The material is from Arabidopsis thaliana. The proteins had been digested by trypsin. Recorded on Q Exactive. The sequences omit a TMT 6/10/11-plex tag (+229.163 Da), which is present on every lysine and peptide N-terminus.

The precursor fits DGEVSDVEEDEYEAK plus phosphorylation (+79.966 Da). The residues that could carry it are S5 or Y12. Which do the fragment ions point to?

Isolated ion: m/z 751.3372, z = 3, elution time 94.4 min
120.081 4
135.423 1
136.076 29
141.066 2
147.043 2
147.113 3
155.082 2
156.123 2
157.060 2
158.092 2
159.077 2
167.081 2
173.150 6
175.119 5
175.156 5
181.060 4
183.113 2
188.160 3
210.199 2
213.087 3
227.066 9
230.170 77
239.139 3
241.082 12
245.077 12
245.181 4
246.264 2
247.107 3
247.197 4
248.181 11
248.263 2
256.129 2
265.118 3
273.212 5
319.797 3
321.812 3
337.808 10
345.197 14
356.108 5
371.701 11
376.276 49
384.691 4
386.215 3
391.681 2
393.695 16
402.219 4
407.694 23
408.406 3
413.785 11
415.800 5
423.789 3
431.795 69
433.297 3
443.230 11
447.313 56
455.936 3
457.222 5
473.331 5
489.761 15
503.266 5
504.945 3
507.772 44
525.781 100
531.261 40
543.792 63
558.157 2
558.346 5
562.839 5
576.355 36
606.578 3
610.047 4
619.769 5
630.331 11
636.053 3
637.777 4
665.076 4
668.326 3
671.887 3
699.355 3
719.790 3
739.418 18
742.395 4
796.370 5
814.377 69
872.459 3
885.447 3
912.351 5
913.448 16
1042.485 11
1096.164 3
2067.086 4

Position of the modification: S5. Written out: DGEVS(+79.97)DVEEDEYEAK. What is seen for y4 at 739.418 and b6 at 912.351 fits S5 and does not fit Y12.

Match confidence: 0.99
Marked peaks:
| m/z | ion |
|---|---|
| 136.076 | imm(Y) |
| 230.170 | tag ion |
| 345.197 | b1 |
| 376.276 | y1 |
| 402.219 | b2 |
| 447.313 | y2 |
| 503.266 | a3 |
| 531.261 | b3 |
| 558.346 | y3-H2O |
| 576.355 | y3 |
| 630.331 | b4 |
| 699.355 | b5-H3PO4 |
| 739.418 | y4 |
| 814.377 | b6-H3PO4 |
| 912.351 | b6 |
| 913.448 | b7-H3PO4 |
| 1042.485 | b8-H3PO4 |